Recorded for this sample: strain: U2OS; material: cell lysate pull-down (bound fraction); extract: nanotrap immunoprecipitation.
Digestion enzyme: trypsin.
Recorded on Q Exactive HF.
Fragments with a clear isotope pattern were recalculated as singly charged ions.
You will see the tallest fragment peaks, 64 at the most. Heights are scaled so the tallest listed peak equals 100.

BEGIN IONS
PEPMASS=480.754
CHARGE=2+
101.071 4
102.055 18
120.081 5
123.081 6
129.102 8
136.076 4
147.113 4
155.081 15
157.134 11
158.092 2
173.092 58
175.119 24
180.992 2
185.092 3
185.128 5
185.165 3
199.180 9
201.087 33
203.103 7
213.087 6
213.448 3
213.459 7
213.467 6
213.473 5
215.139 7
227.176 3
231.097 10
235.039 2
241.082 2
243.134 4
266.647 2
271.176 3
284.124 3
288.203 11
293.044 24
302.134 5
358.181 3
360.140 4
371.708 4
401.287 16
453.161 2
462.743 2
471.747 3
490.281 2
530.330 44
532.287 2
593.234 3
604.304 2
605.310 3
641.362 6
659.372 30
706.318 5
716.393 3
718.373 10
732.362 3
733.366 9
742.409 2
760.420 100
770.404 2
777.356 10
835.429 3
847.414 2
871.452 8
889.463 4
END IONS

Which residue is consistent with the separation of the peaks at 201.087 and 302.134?
Subtraction gives 101.047, which matches the residue mass of threonine (T) (101.048).

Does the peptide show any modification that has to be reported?
None.

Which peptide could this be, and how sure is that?
AETEELIR (confidence 99%)

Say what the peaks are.
y1	175.119
y2	288.203
y3	401.287
y4	530.330
y5	659.372
y6	760.420
y7	889.463
b2	201.087
b3	302.134
y1-NH3	158.092
y2-NH3	271.176
y5-H2O	641.362
y6-H2O	742.409
y6-H2O^2	371.708
y7-H2O	871.452
b3-H2O	284.124
a2	173.092
p-H2O^2	471.747
int. LI-CO	199.180
int. ET-CO	203.103
int. ET-H2O	213.087
int. EL-CO	215.139
int. LI	227.176
int. ET	231.097
int. EL	243.134
int. ETE	360.140
imm(E)	102.055

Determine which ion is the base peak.
Identity of m/z 760.420: y6 - the last 6 residues (TEELIR), charge 1+.

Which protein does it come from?
Protein PML (PML, P29590), residues 273 to 280.

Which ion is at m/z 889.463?
For m/z 889.463, the assignment is y7: the last 7 residues (ETEELIR), charge 1+.

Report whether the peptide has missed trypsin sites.
No site was missed.